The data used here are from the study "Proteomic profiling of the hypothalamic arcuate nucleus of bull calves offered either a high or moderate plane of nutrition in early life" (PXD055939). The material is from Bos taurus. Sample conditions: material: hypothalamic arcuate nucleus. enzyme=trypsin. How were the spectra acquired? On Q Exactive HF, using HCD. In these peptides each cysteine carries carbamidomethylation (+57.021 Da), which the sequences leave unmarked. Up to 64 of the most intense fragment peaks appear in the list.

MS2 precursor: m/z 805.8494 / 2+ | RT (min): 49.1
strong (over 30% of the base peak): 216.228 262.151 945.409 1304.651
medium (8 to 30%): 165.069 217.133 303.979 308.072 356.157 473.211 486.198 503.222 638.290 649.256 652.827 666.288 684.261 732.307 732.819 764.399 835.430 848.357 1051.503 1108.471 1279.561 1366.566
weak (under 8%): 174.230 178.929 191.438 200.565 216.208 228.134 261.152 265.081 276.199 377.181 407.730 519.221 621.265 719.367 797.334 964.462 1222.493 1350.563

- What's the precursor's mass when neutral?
  It is 1609.684 Da, since (m/z − 1.00728) × 2 gives that value.

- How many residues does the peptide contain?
  Peptide length = 14 residues.

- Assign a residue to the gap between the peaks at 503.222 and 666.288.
  gap=163.066; residue=tyrosine (Y); residue mass=163.063

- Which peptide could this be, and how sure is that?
  FPSGNYPPCVDDSR - confident

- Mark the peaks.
  a(2)	217.133
y(2)	262.151
internal PSGN	356.157
y(3)	377.181
y(8)^2+	473.211
b(5)-NH3	486.198
b(5)	503.222
internal PSGNY	519.221
a(6)	638.290
b(6)-NH3	649.256
b(6)	666.288
internal PPCVDD	684.261
y(13)^2+	732.307
precursor-NH3^2+	797.334
y(7)	848.357
y(8)	945.409
y(9)	1108.471
y(10)	1222.493
y(11)	1279.561
y(12)	1366.566

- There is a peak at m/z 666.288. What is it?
  Peak m/z 666.288 -> b(6): the first 6 residues (FPSGNY), charge 1+.